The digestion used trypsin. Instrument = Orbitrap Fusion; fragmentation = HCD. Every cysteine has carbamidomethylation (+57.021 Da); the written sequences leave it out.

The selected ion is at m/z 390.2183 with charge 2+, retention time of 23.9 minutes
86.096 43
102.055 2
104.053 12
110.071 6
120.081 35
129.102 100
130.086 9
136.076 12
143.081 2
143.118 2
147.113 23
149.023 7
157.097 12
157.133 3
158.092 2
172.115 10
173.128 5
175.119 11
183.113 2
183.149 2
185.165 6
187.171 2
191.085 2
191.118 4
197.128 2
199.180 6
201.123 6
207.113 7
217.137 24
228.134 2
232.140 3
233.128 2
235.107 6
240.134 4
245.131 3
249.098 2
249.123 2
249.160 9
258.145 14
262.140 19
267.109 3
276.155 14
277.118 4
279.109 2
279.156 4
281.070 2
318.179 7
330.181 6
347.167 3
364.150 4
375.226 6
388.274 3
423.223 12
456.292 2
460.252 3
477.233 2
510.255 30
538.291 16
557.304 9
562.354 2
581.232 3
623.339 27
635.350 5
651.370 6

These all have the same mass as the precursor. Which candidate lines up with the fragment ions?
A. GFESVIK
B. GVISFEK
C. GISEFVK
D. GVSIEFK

Answer: B
Series b and y, matched ions: 1 for A, 6 for B, 2 for C and 4 for D.

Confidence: 99%
Peak identities:
  147.113 y1
  276.155 y2
  423.223 y3
  510.255 y4
  623.339 y5
  157.097 b2
  130.086 y1-17
  258.145 y2-18
  129.102 a2
  173.128 internal IS-28
  183.113 internal IS-18
  201.123 internal IS
  207.113 internal SF-28
  235.107 internal SF
  249.123 internal FE-28
  277.118 internal FE
  364.150 internal SFE
  477.233 internal ISFE
  86.096 L/I immonium
  102.055 E immonium
  120.081 F immonium